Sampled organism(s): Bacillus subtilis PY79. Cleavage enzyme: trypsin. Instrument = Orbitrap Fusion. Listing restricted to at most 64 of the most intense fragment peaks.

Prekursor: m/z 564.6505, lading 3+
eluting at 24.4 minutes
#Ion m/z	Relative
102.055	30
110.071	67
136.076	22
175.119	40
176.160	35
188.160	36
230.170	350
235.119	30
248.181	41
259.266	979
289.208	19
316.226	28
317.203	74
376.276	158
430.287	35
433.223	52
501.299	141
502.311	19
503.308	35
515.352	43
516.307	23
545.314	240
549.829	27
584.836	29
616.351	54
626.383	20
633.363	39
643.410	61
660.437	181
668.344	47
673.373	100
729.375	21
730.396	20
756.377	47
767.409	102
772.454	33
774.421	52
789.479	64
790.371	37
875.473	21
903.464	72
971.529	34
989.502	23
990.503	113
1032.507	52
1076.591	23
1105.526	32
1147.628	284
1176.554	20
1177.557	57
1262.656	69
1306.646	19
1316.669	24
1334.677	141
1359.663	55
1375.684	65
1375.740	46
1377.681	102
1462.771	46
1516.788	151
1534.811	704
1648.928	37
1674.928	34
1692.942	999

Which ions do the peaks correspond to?
102.055 = Imm-E; 230.170 = tag ion; 289.208 = a1; 317.203 = b1; 376.276 = y1; 430.287 = b2; 515.352 = y2-NH3; 545.314 = b3; 616.351 = b4; 643.410 = y3-NH3; 660.437 = y3; 673.373 = b5; 772.454 = y4-NH3; 774.421 = b6; 789.479 = y4; 875.473 = a7; 903.464 = b7; 1032.507 = b8; 1076.591 = y7; 1147.628 = y8; 1262.656 = y9; 1316.669 = b10; 1375.740 = y10

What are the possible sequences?
[TMT6plex]-SIDAGTEEQRK[TMT6plex] - 99%

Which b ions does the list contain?
b1, b2, b3, b4, b5, b6, b7, b8 and b10.